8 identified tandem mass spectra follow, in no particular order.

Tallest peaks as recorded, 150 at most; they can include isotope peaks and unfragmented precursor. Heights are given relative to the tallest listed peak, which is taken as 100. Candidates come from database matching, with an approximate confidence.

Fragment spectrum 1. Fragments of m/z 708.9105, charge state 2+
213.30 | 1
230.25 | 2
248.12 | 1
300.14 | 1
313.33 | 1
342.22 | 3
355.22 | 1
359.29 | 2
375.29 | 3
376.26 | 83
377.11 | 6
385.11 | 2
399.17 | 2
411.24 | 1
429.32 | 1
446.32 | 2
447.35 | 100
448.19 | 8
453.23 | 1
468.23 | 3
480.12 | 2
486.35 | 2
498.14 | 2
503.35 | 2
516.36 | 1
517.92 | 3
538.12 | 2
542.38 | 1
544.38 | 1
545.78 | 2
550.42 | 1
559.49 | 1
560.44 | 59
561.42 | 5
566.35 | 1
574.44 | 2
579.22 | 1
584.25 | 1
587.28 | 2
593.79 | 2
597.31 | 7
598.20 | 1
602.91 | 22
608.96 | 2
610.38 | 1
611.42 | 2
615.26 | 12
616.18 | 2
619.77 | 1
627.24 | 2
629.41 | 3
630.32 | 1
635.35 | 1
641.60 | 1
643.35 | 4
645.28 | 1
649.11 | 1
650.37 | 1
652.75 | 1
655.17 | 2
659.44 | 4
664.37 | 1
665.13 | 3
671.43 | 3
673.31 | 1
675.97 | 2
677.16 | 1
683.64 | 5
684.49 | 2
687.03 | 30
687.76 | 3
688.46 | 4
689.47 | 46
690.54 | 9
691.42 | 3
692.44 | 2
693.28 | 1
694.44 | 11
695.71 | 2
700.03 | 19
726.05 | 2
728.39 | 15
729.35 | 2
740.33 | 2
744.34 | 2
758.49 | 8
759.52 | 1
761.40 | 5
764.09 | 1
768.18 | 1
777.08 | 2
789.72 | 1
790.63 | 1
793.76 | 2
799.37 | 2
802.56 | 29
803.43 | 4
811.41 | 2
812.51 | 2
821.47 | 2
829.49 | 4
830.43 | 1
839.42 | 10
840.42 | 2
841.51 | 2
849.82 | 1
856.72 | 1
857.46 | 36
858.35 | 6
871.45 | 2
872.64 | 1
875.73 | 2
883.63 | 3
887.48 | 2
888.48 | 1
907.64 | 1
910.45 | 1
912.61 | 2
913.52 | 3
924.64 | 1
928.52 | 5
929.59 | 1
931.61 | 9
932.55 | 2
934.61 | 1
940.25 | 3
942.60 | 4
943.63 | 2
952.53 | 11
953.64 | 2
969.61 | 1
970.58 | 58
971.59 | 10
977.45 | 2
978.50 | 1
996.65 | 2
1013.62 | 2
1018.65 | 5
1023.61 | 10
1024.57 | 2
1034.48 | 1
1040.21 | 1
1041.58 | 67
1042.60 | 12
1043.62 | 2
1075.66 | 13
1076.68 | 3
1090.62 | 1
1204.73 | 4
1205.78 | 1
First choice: VLEGSELELAK[TMT6plex] (confident)
Elemental formula: C60[13C]4H110N13[15N]O21 | Bond coverage: 10 of 10 | Protein's organism: Homo sapiens
Assignments:
342.22,b3
359.29,y1-NH3
376.26,y1
377.11,y1 13C
399.17,b4
447.35,y2
448.19,y2 13C
468.23,b5-H2O
560.44,y3
561.42,y3 13C
597.31,b6-H2O
598.20,b6-H2O 13C
602.91,y9^2
615.26,b6
616.18,b6 13C
659.44,y10^2
671.43,y4-H2O
689.47,y4
690.54,y4 13C
700.03,prec-H2O^2
728.39,b7
729.35,b7 13C
802.56,y5
803.43,y5 13C
829.49,a8
839.42,b8-H2O
840.42,b8-H2O 13C
857.46,b8
858.35,b8 13C
913.52,y6-H2O
931.61,y6
932.55,y6 13C
942.60,a9
952.53,b9-H2O
953.64,b9-H2O 13C
970.58,b9
971.59,b9 13C
1018.65,y7
1023.61,b10-H2O
1024.57,b10-H2O 13C
1041.58,b10
1042.60,b10 13C
1075.66,y8
1076.68,y8 13C
1204.73,y9
1205.78,y9 13C

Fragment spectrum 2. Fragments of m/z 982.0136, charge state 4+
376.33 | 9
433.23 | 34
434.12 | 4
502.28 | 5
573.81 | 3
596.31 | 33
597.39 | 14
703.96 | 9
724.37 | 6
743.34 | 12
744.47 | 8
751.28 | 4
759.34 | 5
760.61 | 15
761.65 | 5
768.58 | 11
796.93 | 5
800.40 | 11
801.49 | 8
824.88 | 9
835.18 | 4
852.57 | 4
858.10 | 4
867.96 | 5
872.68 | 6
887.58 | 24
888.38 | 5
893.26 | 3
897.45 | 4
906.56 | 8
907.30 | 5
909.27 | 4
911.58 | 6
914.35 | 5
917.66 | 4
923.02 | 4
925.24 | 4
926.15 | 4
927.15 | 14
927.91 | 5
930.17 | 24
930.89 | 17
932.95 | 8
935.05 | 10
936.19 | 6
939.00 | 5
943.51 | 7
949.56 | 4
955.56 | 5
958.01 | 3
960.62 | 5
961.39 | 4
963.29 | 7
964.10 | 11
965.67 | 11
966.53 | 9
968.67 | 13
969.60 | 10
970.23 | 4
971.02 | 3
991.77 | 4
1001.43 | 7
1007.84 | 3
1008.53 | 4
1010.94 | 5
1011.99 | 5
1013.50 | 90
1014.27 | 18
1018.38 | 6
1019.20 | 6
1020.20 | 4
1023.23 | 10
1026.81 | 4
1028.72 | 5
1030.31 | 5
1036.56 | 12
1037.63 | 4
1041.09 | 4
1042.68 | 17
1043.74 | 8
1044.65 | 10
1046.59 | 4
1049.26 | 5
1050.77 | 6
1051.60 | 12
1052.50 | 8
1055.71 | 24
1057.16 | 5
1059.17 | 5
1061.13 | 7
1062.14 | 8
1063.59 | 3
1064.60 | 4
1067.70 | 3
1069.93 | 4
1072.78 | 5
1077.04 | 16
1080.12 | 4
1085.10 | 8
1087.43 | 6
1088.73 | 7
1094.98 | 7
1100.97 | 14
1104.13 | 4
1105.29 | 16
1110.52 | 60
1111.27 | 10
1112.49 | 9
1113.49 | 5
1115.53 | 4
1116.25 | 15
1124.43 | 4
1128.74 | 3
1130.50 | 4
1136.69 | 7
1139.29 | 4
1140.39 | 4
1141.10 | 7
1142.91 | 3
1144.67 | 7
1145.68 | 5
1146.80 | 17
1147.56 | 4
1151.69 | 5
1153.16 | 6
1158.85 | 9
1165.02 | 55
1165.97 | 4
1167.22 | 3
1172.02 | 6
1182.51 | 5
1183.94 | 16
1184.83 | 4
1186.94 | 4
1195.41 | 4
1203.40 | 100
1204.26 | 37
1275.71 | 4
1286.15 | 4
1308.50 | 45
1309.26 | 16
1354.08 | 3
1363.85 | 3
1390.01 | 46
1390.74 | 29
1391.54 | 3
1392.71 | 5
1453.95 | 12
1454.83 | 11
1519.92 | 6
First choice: [TMT6plex]-GLQPVPDEEVIELYGGTQHIPLYQMSGFYGK[TMT6plex] picked at isotope +1 (confident)
Elemental formula: C175[13C]8H277N39[15N]2O52S | Bond coverage: 14 of 30 | Protein's organism: Homo sapiens
Assignments:
376.33,y1
433.23,y2
434.12,y2 13C
596.31,y3
597.39,y3 13C
724.37,b5
743.34,y4
760.61,y11^2
768.58,b12^2
800.40,y5
887.58,y6
935.05,b15^2
1146.80,b19^2
1203.40,b20^2
1308.50,b22^2
1390.01,b23^2
1453.95,b24^2

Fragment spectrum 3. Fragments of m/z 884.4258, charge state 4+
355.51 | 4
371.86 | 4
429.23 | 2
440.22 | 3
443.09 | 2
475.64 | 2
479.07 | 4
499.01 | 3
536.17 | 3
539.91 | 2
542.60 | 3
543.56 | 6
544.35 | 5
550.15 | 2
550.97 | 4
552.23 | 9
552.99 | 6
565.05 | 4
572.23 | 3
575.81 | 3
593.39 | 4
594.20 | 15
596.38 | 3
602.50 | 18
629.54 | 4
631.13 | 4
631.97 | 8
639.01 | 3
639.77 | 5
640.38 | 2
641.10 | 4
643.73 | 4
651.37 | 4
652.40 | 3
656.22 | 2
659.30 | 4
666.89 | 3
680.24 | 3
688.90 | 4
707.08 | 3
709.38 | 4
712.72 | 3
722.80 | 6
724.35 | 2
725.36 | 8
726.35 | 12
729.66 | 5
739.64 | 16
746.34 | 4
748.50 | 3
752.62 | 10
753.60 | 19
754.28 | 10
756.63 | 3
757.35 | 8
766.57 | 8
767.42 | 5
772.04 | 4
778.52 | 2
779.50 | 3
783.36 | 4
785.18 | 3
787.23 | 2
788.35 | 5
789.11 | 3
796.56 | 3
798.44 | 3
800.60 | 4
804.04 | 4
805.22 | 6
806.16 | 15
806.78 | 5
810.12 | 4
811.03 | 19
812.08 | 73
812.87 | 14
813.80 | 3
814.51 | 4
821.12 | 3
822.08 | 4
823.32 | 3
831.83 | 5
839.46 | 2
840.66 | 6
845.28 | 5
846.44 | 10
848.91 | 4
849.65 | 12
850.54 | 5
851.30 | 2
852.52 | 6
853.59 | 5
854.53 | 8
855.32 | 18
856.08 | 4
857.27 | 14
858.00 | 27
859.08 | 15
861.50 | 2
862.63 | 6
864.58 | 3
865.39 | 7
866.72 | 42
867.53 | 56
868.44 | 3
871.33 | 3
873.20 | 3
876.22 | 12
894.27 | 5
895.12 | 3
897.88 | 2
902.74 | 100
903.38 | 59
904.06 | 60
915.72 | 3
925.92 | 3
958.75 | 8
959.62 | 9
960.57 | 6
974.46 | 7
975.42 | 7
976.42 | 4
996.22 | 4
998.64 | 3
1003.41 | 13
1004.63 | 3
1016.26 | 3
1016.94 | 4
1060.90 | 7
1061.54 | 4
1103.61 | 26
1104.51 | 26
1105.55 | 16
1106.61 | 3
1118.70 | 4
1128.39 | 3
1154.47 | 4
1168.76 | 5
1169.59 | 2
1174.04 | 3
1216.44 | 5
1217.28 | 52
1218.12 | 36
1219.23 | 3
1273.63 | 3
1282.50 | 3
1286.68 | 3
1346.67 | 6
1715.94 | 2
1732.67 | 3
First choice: SK[TMT6plex]EGDVEEPTDDSLPTTGDAGGREPMEEK[TMT6plex] (confident)
Elemental formula: C140[13C]8H238N36[15N]2O59S | Bond coverage: 4 of 28 | Protein's organism: Homo sapiens
Assignments:
552.23,b8^2
746.34,b5
766.57,b12^2
857.27,b14-H2O^2
866.72,b14^2
902.74,y15^2
1103.61,b8

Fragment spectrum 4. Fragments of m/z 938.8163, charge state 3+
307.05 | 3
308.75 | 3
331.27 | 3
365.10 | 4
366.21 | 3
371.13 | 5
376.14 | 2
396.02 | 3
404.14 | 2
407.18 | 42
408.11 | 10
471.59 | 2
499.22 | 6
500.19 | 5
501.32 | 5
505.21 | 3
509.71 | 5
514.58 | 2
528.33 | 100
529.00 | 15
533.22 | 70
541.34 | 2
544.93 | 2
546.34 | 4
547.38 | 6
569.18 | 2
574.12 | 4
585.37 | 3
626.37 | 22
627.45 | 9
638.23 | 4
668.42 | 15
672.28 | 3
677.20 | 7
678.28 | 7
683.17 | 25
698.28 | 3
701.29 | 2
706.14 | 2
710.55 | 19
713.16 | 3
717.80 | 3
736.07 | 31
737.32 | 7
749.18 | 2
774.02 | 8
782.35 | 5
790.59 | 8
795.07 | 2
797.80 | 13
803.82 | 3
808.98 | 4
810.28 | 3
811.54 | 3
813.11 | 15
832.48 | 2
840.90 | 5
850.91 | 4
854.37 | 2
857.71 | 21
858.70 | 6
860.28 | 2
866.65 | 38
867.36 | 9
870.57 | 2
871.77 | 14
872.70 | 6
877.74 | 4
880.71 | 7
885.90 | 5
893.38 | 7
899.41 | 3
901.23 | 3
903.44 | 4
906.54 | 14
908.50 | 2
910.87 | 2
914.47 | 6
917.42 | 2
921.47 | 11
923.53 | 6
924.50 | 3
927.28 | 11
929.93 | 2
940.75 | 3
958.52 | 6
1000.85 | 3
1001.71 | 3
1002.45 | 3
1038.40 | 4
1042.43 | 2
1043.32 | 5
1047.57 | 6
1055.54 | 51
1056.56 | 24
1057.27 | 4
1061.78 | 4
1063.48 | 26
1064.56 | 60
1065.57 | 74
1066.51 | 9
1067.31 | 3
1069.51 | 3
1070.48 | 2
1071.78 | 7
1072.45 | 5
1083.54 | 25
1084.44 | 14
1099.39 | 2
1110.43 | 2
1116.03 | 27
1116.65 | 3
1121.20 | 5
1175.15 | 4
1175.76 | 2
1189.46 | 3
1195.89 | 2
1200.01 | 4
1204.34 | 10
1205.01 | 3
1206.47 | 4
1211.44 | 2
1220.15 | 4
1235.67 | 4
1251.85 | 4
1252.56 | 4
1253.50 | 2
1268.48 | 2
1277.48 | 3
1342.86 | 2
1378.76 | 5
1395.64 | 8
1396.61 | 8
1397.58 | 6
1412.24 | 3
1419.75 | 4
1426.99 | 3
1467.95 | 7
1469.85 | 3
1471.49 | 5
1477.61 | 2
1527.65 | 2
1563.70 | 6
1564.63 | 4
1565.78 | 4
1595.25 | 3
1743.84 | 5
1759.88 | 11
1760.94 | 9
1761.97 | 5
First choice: TPTPSTPGDTQPNTPAPVPPAEDGIK[TMT6plex] (fairly confident)
Elemental formula: C120[13C]4H197N30[15N]O43 | Bond coverage: 9 of 25 | Protein's organism: Homo sapiens
Assignments:
528.33,y3-H2O or y8^2
546.34,y3
585.37,b6
626.37,y10^2
710.55,y12^2
790.59,y5
854.37,b9
857.71,y15-H2O^2
866.65,y15^2
871.77,b18-H2O^2
921.47,y16-H2O^2
958.52,y7
1055.54,y8
1056.56,y8 13C
1065.57,b11-H2O
1083.54,b11
1084.44,b11 13C
1116.03,y20^2
1251.85,y10
1395.64,b14
1396.61,b14 13C
1419.75,y12
1563.70,b16
1564.63,b16 13C
1759.88,b18
1760.94,b18 13C

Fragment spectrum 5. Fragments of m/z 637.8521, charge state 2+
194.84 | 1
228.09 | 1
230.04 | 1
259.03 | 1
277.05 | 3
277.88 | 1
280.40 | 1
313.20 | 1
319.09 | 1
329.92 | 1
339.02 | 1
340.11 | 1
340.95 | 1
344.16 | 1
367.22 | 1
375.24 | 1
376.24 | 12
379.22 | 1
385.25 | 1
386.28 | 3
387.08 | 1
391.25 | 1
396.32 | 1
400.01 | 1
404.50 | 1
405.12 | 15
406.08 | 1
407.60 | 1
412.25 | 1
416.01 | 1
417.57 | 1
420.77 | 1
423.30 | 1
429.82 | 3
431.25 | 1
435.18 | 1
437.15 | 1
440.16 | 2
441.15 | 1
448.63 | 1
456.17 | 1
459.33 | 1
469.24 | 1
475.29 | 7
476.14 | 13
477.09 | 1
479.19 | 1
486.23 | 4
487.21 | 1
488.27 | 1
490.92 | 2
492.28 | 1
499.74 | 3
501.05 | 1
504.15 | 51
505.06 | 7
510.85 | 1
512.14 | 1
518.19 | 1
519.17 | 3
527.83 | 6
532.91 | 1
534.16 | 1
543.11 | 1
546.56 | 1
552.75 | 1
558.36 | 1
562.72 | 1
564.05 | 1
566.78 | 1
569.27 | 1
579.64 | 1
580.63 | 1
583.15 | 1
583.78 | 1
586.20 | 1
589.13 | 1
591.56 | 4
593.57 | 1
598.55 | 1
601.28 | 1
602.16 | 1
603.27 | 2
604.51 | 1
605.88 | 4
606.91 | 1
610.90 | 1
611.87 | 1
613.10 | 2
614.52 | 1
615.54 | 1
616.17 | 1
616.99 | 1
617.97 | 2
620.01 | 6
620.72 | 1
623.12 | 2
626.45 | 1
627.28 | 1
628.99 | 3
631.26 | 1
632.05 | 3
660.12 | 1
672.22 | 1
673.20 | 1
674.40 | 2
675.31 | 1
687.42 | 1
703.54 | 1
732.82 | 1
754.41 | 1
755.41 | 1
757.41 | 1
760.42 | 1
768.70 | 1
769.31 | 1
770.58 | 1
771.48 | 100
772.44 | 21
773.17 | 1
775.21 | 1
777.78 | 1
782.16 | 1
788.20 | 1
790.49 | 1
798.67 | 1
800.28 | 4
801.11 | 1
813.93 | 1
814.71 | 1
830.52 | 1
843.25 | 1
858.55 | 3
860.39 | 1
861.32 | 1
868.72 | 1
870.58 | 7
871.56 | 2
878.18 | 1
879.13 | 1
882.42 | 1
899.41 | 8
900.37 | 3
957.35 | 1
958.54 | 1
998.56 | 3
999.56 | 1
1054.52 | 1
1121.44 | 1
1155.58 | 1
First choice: M[Oxidation]EQVPAQVK[TMT6plex] (confident)
Elemental formula: C52[13C]4H96N13[15N]O17S | Bond coverage: 6 of 8 | Protein's organism: Homo sapiens
Assignments:
277.05,b2
376.24,y1
386.28,y5^2
405.12,b3
406.08,b3 13C
475.29,y2
476.14,a4
486.23,b4-H2O
487.21,b4-H2O 13C
499.74,y7^2
504.15,b4
505.06,b4 13C
603.27,y3
628.99,prec-H2O^2
771.48,y5
772.44,y5 13C
800.28,b7
801.11,b7 13C
870.58,y6
871.56,y6 13C
899.41,b8
900.37,b8 13C
998.56,y7
999.56,y7 13C

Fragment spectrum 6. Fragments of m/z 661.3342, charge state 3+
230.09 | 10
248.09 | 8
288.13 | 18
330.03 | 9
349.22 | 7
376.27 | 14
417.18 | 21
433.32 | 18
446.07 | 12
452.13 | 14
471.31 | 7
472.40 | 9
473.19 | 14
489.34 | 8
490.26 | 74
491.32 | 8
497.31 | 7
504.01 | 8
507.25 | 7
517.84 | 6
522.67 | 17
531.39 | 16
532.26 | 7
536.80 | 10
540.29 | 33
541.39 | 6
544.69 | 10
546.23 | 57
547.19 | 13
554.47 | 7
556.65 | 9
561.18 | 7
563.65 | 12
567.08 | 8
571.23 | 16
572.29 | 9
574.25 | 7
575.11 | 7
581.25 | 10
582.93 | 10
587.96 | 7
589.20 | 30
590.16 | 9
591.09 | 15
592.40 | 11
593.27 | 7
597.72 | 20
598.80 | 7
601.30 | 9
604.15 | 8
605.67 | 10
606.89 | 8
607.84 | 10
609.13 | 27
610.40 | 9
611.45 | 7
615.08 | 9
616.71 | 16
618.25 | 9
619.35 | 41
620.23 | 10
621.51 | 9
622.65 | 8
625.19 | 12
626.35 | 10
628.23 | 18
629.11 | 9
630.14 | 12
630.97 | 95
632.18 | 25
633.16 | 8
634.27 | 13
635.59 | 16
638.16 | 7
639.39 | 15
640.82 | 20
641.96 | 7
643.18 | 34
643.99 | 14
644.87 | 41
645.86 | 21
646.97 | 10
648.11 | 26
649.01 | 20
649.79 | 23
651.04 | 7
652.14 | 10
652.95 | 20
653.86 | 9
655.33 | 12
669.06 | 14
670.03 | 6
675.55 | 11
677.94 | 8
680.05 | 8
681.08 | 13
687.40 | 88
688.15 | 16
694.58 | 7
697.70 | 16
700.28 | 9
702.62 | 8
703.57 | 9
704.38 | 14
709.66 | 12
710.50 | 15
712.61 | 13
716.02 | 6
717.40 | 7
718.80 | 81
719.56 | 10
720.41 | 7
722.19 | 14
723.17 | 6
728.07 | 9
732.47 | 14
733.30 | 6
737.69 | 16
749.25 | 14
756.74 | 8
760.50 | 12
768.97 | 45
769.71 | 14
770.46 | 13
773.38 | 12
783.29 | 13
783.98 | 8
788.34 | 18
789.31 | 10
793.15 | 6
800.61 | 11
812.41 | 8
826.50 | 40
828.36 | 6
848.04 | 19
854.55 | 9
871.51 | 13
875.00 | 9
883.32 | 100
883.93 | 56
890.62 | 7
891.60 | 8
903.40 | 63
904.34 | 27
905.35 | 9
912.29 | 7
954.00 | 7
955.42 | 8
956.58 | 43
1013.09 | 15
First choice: SENDYLK[TMT6plex]DEIEELR (confident)
Elemental formula: C82[13C]4H137N20[15N]O32 | Bond coverage: 10 of 13 | Protein's organism: Homo sapiens
Assignments:
288.13,y2
417.18,y3
446.07,b4
452.13,y7^2
540.29,b7^2
546.23,y4
547.19,y4 13C
597.72,b8^2
609.13,b5
630.97,y8^2
687.40,y9^2
718.80,b10^2
722.19,b6
723.17,b6 13C
768.97,y10^2
783.29,b11^2
788.34,y6
789.31,y6 13C
826.50,y11^2
848.04,b12^2
883.32,y12^2
903.40,y7
904.34,y7 13C

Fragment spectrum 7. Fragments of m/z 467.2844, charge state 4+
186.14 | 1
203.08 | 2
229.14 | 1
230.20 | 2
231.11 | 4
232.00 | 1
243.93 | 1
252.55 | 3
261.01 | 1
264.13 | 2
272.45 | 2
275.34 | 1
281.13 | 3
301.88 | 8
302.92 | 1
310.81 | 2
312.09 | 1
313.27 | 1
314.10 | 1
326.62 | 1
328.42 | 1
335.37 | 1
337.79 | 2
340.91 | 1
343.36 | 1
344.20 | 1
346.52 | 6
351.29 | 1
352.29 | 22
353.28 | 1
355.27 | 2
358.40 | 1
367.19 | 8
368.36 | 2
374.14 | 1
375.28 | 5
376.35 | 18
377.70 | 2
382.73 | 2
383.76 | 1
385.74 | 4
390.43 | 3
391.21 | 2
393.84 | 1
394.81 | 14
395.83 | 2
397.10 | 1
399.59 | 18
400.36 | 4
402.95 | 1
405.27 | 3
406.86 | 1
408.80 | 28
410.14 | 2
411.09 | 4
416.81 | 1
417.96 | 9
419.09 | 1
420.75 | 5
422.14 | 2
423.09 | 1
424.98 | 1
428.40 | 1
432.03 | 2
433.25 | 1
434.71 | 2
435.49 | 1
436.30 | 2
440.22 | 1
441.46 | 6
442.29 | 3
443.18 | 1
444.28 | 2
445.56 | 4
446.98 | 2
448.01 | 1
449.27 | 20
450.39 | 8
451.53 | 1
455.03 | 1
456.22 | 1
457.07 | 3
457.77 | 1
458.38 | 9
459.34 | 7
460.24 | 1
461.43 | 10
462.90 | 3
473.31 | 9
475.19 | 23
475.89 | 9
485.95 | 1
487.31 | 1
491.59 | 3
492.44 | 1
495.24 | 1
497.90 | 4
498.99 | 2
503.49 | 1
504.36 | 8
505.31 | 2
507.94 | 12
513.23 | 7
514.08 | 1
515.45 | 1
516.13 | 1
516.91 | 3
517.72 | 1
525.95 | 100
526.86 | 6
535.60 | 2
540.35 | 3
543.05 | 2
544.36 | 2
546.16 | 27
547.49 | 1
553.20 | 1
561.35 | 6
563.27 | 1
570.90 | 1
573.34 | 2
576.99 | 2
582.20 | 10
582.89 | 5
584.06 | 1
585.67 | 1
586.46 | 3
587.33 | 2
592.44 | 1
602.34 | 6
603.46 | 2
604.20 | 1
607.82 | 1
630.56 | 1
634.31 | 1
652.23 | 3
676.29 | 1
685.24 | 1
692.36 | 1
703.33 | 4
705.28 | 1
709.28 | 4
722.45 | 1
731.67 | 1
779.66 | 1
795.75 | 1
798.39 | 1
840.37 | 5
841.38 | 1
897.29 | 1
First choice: TEDK[TMT6plex]ITDTK[TMT6plex]K[TMT6plex] (confident)
Elemental formula: C73[13C]12H147N16[15N]3O26 | Bond coverage: 6 of 9 | Protein's organism: Homo sapiens
Assignments:
203.08,a2
231.11,b2
352.29,b4^2
367.19,y2^2
376.35,y1
408.80,b5^2
417.96,y3^2
507.94,b7-H2O^2 or y7^3
525.95,y5^2
546.16,y8^3
582.20,y6^2
703.33,b4

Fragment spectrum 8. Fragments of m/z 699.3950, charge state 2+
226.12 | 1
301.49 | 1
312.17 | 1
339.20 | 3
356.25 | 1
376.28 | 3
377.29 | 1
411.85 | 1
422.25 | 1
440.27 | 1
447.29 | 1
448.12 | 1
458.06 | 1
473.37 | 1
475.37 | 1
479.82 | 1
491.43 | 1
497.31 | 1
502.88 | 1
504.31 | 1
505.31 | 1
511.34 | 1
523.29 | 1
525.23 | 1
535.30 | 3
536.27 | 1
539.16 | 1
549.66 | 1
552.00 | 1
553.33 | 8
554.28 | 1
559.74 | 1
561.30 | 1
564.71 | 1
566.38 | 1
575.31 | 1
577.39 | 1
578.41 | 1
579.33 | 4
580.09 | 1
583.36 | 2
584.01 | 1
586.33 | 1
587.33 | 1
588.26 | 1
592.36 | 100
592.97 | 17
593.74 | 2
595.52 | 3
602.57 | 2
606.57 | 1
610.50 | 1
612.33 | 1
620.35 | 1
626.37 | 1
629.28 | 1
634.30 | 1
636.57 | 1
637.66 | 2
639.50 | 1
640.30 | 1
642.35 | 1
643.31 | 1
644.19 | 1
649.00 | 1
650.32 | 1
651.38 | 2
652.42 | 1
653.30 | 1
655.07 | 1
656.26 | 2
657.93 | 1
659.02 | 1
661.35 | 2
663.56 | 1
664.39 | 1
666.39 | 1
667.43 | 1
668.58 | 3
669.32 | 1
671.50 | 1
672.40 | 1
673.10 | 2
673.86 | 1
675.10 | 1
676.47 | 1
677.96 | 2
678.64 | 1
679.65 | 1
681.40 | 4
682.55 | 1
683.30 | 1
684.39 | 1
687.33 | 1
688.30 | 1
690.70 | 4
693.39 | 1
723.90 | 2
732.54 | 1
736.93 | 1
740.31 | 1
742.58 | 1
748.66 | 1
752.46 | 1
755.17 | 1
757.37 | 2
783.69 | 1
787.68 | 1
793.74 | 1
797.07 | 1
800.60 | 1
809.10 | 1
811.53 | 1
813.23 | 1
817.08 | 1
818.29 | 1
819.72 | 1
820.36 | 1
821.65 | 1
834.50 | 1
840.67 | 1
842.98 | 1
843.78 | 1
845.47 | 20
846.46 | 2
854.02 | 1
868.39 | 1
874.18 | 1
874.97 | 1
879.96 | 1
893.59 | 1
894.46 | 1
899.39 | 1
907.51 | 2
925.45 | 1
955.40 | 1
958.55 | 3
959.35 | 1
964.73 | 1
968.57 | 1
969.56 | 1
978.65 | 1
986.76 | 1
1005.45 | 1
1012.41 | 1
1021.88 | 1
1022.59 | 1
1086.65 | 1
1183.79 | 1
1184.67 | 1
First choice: TLPQLPNEEK[TMT6plex] (confident)
Elemental formula: C59[13C]4H105N14[15N]O20 | Bond coverage: 4 of 9 | Protein's organism: Homo sapiens
Assignments:
376.28,y1
377.29,y1 13C
535.30,b5-H2O
536.27,b5-H2O 13C
553.33,b5
554.28,b5 13C
592.36,y8^2
845.47,y5
846.46,y5 13C
958.55,y6

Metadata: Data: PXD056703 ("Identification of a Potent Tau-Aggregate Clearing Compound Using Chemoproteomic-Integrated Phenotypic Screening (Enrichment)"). The sample material stems from Homo sapiens. Chemoproteomic target identification for a tau-aggregate clearing compound: SH-SY5Y cells were treated with photoaffinity/alkyne probe compounds with or without excess competitor compound, and probe-labelled proteins were enriched and quantified by TMT multiplexing. The study aims to find the protein targets (e.g. ER thioredoxin-domain proteins) that mediate tau aggregate clearance. Sample details: strain: SH-SY5Y; material: cell lysate; extract: streptavidin enrichment of probe-labelled proteins. The protease used was trypsin. These are CID spectra acquired on Orbitrap Fusion Lumos. Fragment m/z values are accurate only to about 0.5.